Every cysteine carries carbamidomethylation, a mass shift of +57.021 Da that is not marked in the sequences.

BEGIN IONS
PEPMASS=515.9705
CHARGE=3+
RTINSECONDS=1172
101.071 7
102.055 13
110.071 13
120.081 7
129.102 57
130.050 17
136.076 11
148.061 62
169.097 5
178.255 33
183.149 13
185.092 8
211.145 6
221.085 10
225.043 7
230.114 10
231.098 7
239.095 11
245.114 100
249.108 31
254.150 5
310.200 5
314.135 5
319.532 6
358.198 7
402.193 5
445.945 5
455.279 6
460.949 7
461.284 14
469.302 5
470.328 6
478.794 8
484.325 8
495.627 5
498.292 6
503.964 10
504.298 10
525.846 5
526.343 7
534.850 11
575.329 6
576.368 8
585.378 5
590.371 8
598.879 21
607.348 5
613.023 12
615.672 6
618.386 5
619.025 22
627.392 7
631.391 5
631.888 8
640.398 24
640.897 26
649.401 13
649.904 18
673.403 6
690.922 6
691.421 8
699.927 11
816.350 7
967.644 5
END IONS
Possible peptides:
  IKRLKNTLTQTTE (90%)
Calculated mass: 1544.8886 Da
Precursor mass error: +0.7 ppm
Share of listed intensity explained: 37%
Cleavages seen: 5 of 12
Protein match: Desmoplakin (DSP, P15924)
Organism: Homo sapiens
Ion assignments: immonium Q 101.071 | immonium E 102.055 | y1-H2O 130.050 | y1 148.061 | y2-H2O 231.098 | y2 249.108 | b8^2 484.325 | b9-H2O^2 525.846 | b9^2 534.850 | b10-NH3^2 590.371 | b10^2 598.879 | b11-H2O^2 640.398 | b11-H2O^2 isotope 640.897 | b11^2 649.401 | b11^2 isotope 649.904 | b12-H2O^2 690.922 | b12-H2O^2 isotope 691.421 | b12^2 699.927 | b8 967.644

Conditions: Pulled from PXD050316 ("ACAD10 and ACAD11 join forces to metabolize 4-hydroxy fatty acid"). Sample source (organism): Homo sapiens. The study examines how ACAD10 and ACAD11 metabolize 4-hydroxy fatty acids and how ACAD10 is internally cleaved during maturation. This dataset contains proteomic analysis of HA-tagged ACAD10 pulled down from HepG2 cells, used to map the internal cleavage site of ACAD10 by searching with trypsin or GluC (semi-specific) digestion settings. Sample conditions: material: cell lysate affinity pull-down; extract: anti-HA pull-down. The proteins underwent Glu-C digestion. Spectra were recorded on Orbitrap Fusion Lumos using HCD fragmentation.